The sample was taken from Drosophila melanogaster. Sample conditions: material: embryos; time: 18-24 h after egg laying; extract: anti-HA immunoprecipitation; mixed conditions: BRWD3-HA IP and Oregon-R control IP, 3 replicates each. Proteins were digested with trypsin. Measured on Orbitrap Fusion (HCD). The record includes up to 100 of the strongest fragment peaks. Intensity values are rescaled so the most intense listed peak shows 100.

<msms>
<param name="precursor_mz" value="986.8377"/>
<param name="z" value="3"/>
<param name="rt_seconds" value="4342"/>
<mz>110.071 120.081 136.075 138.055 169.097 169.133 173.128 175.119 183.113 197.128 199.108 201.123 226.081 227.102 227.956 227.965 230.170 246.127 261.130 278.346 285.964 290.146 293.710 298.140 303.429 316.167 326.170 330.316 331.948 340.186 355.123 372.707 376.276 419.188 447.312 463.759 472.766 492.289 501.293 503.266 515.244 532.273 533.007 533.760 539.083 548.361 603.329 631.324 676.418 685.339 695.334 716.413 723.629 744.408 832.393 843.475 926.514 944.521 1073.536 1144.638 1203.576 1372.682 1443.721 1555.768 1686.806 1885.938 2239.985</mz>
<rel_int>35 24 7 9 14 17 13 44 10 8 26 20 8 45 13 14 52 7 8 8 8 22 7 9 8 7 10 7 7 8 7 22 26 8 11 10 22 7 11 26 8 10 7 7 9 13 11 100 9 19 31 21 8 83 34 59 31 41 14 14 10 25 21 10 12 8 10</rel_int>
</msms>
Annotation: 110.071 -> imm H, 136.075 -> imm Y, 173.128 -> int(VT-CO), 175.119 -> y1, 183.113 -> int(VT-H2O), 201.123 -> int(VT), 230.170 -> intact tag, 290.146 -> y2, 419.188 -> y3, 503.266 -> b3, 515.244 -> y4-NH3, 532.273 -> y4, 603.329 -> a4, 631.324 -> b4, 695.334 -> y5, 716.413 -> a5, 744.408 -> b5, 832.393 -> y6, 843.475 -> b6, 926.514 -> b7-H2O, 944.521 -> b7, 1073.536 -> y8, 1144.638 -> b9, 1372.682 -> y11, 1443.721 -> y12, 1686.806 -> y14
Plausible peptides:
1. (tmt)-SGEQIVTVTQNEAGLEQIHYLEDR - 99%
Monoisotopic mass: 2957.4933 Da; Share of listed intensity explained: 60%; Bonds covered: 16 of 23; Residues whose order the peaks leave open: S1-E3, V8-T9, N11-E12, G14-E16, Q17-I18